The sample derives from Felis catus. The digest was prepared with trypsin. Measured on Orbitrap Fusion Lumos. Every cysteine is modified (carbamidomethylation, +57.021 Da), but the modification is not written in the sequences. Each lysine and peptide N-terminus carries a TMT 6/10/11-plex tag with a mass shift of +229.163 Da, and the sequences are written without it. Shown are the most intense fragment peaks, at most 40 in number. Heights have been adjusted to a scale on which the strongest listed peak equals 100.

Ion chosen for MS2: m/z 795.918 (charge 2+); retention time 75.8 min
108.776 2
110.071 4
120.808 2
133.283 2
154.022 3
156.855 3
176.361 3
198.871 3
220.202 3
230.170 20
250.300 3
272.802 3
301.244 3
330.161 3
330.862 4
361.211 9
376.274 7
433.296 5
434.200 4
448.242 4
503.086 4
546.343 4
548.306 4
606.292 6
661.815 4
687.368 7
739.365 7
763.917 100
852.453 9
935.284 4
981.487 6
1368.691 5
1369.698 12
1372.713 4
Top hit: MSQYLESM(ox)K (confident)
Intensity explained: 64%
Bond coverage: 6 of 8
Order taken from the database: Q3-Y4, S7-M8
Fragment assignments:
108.776 2 n/a
110.071 4 n/a
120.808 2 n/a
133.283 2 n/a
154.022 3 n/a
156.855 3 n/a
176.361 3 n/a
198.871 3 n/a
220.202 3 n/a
230.170 20 cleaved tag
250.300 3 n/a
272.802 3 n/a
301.244 3 n/a
330.161 3 n/a
330.862 4 n/a
361.211 9 b1
376.274 7 y1
433.296 5 n/a
434.200 4 n/a
448.242 4 b2
503.086 4 n/a
546.343 4 y3-CH4SO
548.306 4 a3
606.292 6 n/a
661.815 4 n/a
687.368 7 n/a
739.365 7 b4
763.917 100 p-CH4SO++
852.453 9 b5
935.284 4 n/a
981.487 6 b6
1368.691 5 n/a
1369.698 12 n/a
1372.713 4 n/a